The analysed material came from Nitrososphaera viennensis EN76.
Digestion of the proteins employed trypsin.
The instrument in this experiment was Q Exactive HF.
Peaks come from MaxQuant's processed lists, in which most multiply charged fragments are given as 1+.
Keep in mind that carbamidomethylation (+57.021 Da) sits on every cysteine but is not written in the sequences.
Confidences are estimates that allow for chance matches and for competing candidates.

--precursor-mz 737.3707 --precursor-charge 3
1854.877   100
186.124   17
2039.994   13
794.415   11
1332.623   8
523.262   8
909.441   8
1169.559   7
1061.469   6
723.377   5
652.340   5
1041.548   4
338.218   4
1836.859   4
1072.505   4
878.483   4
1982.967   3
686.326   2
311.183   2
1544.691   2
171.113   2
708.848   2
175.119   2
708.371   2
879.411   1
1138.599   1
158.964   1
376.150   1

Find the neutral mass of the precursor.
From (m/z − 1.00728) × 3 we get 2209.090 Da.

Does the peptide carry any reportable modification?
Nope.

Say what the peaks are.
- 171.113: b(2)
- 175.119: y(1)
- 186.124: int. GK
- 311.183: int. PGR
- 338.218: b(4)-H2O
- 376.150: int. PDY
- 523.262: int. PGRPD
- 652.340: y(5)
- 686.326: int. PGRPDY
- 708.848: b(13)^2
- 723.377: y(6)
- 794.415: y(7)
- 878.483: b(9)
- 879.411: y(15)^2
- 909.441: y(8)
- 1041.548: b(10)
- 1072.505: y(9)
- 1138.599: b(11)
- 1169.559: y(10)
- 1332.623: y(11)
- 1544.691: y(13)
- 1836.859: y(16)-H2O
- 1854.877: y(16)
- 1982.967: y(17)
- 2039.994: y(18)

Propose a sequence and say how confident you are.
GLGKPGRPDYPYDAASLNYR - secure, 99%

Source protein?
Putative succinate dehydrogenase/fumarate reductase (sdhC, A0A060HLL6), residues 102 to 121.

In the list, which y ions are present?
y1, y5, y6, y7, y8, y9, y10, y11, y13, y15, y16, y17 and y18.

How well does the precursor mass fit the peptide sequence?
Compared with the calculated m/z (737.3711), the error amounts to -0.6 ppm.